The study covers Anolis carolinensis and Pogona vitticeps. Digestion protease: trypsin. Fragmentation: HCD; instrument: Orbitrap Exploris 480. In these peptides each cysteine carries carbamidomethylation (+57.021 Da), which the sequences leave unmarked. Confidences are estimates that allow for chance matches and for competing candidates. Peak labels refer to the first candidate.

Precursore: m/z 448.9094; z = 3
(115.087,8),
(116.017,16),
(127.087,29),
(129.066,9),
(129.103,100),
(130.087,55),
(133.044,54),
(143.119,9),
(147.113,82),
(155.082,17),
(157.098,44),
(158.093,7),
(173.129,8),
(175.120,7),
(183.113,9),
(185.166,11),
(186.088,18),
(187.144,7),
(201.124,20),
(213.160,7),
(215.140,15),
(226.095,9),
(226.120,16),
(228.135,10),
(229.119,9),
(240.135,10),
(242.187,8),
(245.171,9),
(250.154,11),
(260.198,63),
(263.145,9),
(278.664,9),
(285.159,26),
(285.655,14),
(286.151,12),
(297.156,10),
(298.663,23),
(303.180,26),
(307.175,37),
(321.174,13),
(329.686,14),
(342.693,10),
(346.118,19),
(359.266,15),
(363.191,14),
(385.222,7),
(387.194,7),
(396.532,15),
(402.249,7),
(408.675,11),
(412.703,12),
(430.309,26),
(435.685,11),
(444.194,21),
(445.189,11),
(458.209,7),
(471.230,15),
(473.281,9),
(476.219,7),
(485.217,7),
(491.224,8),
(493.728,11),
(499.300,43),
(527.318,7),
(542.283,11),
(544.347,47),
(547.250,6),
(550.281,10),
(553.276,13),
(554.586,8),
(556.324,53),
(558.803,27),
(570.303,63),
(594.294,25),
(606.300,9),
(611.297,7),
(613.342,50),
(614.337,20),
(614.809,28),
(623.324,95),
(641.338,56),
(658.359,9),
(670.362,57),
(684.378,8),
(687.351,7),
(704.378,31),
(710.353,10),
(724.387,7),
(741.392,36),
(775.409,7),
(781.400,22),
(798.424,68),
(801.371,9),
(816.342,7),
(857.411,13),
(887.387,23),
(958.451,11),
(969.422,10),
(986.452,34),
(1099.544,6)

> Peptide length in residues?
Residues: 12.

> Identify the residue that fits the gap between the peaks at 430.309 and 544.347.
Taking the difference yields 114.038, in agreement with asparagine (N), residue mass 114.043.

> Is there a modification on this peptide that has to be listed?
None to report.

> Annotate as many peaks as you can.
147.113 (y1); 260.198 (y2); 359.266 (y3); 430.309 (y4); 544.347 (y5); 704.378 (y6); 775.409 (y7); 558.803 (y10^2); 623.324 (y11^2); 229.119 (b2); 385.222 (b3); 570.303 (b5); 285.655 (b5^2); 641.338 (b6); 321.174 (b6^2); 801.371 (b7); 458.209 (b8^2); 986.452 (b9); 493.728 (b9^2); 129.103 (y1-H2O); 130.087 (y1-NH3); 242.187 (y2-H2O); 527.318 (y5-NH3); 687.351 (y6-NH3); 614.809 (y11-NH3^2); 553.276 (b5-NH3); 969.422 (b9-NH3); 485.217 (b9-NH3^2); 201.124 (a2); 613.342 (a6); 958.451 (a9); 285.159 (int(NAV)); 346.118 (int(NAC)); 445.189 (int(CNAV)); 471.230 (int(ERAN)); 133.044 (imm(C(cam)))

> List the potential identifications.
VERANACNAVIK
ID confidence: near certain, 99%
Other candidates: none close

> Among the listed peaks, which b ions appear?
b2, b3, b5, b6, b7, b8 and b9.